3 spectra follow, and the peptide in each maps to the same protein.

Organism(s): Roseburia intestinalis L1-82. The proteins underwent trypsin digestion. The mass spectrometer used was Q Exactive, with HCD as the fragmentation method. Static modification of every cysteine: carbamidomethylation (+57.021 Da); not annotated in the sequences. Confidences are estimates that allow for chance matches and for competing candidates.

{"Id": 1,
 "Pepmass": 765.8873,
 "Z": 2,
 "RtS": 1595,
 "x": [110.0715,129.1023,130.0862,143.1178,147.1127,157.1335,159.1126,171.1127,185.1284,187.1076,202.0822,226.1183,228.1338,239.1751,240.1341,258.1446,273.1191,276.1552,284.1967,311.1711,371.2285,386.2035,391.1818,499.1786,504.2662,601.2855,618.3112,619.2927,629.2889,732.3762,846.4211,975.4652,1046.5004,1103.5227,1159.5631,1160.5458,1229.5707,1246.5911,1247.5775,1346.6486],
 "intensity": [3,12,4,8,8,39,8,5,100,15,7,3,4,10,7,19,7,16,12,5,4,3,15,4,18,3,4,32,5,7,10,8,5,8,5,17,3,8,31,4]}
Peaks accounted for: 147.1127 -> y1, 276.1552 -> y2, 391.1818 -> y3, 504.2662 -> y4, 619.2927 -> y5, 732.3762 -> y6, 846.4211 -> y7, 975.4652 -> y8, 1046.5004 -> y9, 1103.5227 -> y10, 1160.5458 -> y11, 1247.5775 -> y12, 1346.6486 -> y13, 185.1284 -> b2, 284.1967 -> b3, 371.2285 -> b4, 129.1023 -> y1-H2O, 130.0862 -> y1-NH3, 258.1446 -> y2-H2O, 601.2855 -> y5-H2O, 1229.5707 -> y12-H2O, 157.1335 -> a2, 143.1178 -> internal AV-CO, 159.1126 -> internal VS-CO, 171.1127 -> internal AV, 187.1076 -> internal VS, 202.0822 -> internal SGG, 228.1338 -> internal NI, 273.1191 -> internal SGGA
Proposed peptide: LAVSGGAENIN[Deamidated]LDEK
Reliability: 0.95

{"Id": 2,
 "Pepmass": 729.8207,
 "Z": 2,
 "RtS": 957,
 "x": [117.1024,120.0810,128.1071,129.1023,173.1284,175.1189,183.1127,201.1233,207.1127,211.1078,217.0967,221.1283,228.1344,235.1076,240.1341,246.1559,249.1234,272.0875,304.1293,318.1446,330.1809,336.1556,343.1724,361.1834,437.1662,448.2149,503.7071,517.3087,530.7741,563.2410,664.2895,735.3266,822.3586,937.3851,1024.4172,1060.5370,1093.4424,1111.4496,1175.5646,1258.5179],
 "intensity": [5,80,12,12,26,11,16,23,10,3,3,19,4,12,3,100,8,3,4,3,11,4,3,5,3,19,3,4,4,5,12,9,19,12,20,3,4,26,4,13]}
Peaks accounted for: 175.1189 -> y1, 246.1559 -> y2, 361.1834 -> y3, 448.2149 -> y4, 563.2410 -> y5, 664.2895 -> y6, 735.3266 -> y7, 822.3586 -> y8, 937.3851 -> y9, 1024.4172 -> y10, 1111.4496 -> y11, 1258.5179 -> y12, 201.1233 -> b2, 343.1724 -> y3-H2O, 503.7071 -> y10-H2O++, 1093.4424 -> y11-H2O, 183.1127 -> b2-H2O, 330.1809 -> b3-H2O, 173.1284 -> a2, 207.1127 -> internal FS-CO, 217.0967 -> internal FS-H2O, 221.1283 -> internal TF-CO, 235.1076 -> internal FS, 249.1234 -> internal TF, 318.1446 -> internal TFS-H2O, 336.1556 -> internal TFS, 437.1662 -> internal FSSD, 120.0810 -> immonium F
Proposed peptide: VTFSSDSATDSN[Deamidated]AR
Reliability: 0.99

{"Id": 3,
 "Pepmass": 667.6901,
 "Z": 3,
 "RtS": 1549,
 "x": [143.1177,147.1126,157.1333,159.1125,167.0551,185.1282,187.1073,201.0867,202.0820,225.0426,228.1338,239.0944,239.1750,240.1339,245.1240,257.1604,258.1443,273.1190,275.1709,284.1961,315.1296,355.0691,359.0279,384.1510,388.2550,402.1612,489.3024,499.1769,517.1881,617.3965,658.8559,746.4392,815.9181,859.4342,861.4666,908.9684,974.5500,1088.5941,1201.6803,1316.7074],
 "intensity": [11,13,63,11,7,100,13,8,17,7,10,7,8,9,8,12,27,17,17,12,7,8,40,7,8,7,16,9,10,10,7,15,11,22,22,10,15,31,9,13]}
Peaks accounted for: 147.1126 -> y1, 275.1709 -> y2, 388.2550 -> y3, 489.3024 -> y4, 617.3965 -> y5, 746.4392 -> y6, 861.4666 -> y7, 974.5500 -> y8, 1088.5941 -> y9, 1201.6803 -> y10, 1316.7074 -> y11, 658.8559 -> y11++, 815.9181 -> y15++, 859.4342 -> y16++, 908.9684 -> y17++, 185.1282 -> b2, 284.1961 -> b3, 257.1604 -> y2-H2O, 258.1443 -> y2-NH3, 157.1333 -> a2, 159.1125 -> internal VS-CO, 187.1073 -> internal VS, 201.0867 -> internal AE, 202.0820 -> internal SGG, 228.1338 -> internal IN, 273.1190 -> internal SGGA, 315.1296 -> internal GGAE
Proposed peptide: LAVSGGAEN[Deamidated]INLDEKTIQK
Reliability: 0.98

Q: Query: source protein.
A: Membrane-associated protease 1 (RIL182_02786, C7GEF0).

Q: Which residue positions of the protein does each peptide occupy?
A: LAVSGGAENINLDEK (5-19), LAVSGGAENINLDEKTIQK (5-23), VTFSSDSATDSNAR (24-37).

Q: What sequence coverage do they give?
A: Sequence coverage is 23% (33 of 142 residues).